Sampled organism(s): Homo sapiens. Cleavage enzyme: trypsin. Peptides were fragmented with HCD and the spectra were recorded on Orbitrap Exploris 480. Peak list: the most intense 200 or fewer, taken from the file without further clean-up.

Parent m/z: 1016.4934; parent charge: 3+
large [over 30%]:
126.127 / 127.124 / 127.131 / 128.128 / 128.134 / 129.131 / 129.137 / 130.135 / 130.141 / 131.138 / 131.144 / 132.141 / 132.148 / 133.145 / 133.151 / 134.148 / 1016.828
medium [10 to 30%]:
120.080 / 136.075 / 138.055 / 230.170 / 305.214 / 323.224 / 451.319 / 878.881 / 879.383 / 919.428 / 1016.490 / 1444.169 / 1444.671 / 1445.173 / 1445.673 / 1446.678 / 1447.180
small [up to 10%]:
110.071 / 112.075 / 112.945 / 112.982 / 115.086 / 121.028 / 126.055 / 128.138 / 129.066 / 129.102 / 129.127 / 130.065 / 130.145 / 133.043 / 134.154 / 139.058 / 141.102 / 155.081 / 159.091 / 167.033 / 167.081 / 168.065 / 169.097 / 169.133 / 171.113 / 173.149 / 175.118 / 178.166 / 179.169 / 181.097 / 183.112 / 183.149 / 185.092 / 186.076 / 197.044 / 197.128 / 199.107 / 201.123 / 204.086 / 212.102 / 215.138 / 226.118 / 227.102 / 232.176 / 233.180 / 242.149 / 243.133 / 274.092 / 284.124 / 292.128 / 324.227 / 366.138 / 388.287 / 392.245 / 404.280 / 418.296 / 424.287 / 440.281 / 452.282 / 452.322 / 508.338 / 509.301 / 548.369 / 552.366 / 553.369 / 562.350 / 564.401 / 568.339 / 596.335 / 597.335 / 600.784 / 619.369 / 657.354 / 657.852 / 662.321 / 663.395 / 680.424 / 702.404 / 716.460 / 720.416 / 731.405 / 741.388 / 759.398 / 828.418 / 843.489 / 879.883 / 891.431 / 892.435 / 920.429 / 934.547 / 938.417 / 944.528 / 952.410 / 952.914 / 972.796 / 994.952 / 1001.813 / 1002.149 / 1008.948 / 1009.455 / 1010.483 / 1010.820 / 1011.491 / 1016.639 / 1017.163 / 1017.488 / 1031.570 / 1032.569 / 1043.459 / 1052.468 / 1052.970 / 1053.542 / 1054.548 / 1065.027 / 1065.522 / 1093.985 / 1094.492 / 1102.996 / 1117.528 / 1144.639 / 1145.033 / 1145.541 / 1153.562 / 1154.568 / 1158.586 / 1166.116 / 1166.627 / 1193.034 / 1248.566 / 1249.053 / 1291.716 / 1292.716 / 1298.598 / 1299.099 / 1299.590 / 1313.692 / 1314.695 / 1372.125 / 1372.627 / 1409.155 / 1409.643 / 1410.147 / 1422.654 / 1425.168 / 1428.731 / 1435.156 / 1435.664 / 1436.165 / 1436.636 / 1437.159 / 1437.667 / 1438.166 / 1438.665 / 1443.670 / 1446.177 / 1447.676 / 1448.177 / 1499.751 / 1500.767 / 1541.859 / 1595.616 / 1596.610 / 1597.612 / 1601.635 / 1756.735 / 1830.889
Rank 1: [TMTpro]-FGSYC[Carbamidomethyl]PTTC[Carbamidomethyl]GIADFLSTYQTK[TMTpro], carrying a sodium ion in place of a proton (+21.982 Da) at an undetermined site [90%]
From protein: Fibrinogen gamma chain (FGG, P02679)
Position in protein: 41-61
Protein's organism: Homo sapiens
Neutral mass: 3046.458 Da
Ion assignments:
| m/z | ion |
|---|---|
| 120.080 | Imm-F |
| 126.127 | reporter |
| 127.124 | reporter |
| 127.131 | reporter |
| 128.128 | reporter |
| 128.134 | reporter |
| 128.138 | reporter |
| 129.127 | reporter |
| 129.131 | reporter |
| 129.137 | reporter |
| 130.135 | reporter |
| 130.141 | reporter |
| 130.145 | reporter |
| 131.138 | reporter |
| 131.144 | reporter |
| 132.141 | reporter |
| 132.148 | reporter |
| 133.043 | Imm-C(cam) |
| 133.145 | reporter |
| 133.151 | reporter |
| 134.148 | reporter |
| 134.154 | reporter |
| 136.075 | Imm-Y |
| 242.149 | internal-GIA |
| 305.214 | tag ion |
| 424.287 | a1 |
| 451.319 | y1 |
| 452.282 | b1 |
| 452.322 | y1 isotope |
| 509.301 | b2 |
| 552.366 | y2 |
| 553.369 | y2 isotope |
| 568.339 | a3 |
| 596.335 | b3 |
| 597.335 | b3 isotope |
| 663.395 | y3-NH3 |
| 680.424 | y3 |
| 731.405 | a4 |
| 741.388 | b4-H2O |
| 759.398 | b4 |
| 843.489 | y4 |
| 891.431 | a5 |
| 892.435 | a5 isotope |
| 919.428 | b5 |
| 920.429 | b5 isotope |
| 944.528 | y5 |
| 1010.483 | prec-H2O^3 |
| 1010.820 | prec-H2O^3 isotope |
| 1016.490 | prec^3 |
| 1016.828 | prec^3 isotope |
| 1017.163 | prec^3 2nd isotope |
| 1031.570 | y6 |
| 1032.569 | y6 isotope |
| 1065.027 | y16^2 |
| 1065.522 | y16^2 isotope |
| 1117.528 | b7 |
| 1144.639 | y7 |
| 1145.033 | y17^2 |
| 1145.541 | y17^2 isotope |
| 1291.716 | y8 |
| 1292.716 | y8 isotope |
| 1298.598 | y20^2 |
| 1299.099 | y20^2 isotope |
| 1299.590 | y20^2 2nd isotope |
| 1428.731 | y9 |
| 1499.751 | y10 |
| 1500.767 | y10 isotope |
| 1756.735 | b13 |